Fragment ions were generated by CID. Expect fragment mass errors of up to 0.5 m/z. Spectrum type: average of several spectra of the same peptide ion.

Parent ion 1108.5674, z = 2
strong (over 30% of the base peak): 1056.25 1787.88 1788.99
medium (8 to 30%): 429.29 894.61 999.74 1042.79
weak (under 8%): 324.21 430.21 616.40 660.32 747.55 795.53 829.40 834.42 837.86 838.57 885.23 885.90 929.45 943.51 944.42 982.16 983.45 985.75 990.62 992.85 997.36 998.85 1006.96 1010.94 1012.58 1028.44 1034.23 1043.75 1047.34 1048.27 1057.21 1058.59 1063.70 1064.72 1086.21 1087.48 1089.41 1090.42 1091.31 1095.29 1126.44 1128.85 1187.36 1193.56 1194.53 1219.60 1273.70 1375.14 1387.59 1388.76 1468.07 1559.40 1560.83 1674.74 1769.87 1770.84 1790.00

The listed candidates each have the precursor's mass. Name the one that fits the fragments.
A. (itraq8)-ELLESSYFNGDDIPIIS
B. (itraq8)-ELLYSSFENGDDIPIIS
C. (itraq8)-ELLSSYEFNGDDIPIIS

Choice C, (itraq8)-ELLSSYEFNGDDIPIIS.

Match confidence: 99%
Identified fragments: b13 1787.88, b13 iso1 1788.99, y4 429.29, y10 1090.42, b9 1387.59, b8 1273.70, b6 997.36, y10 iso1 1091.31, y8 829.40, b13-NH3 1770.84, y11 1219.60, y4 iso1 430.21, b13-H2O 1769.87, b12 1674.74, b9 iso1 1388.76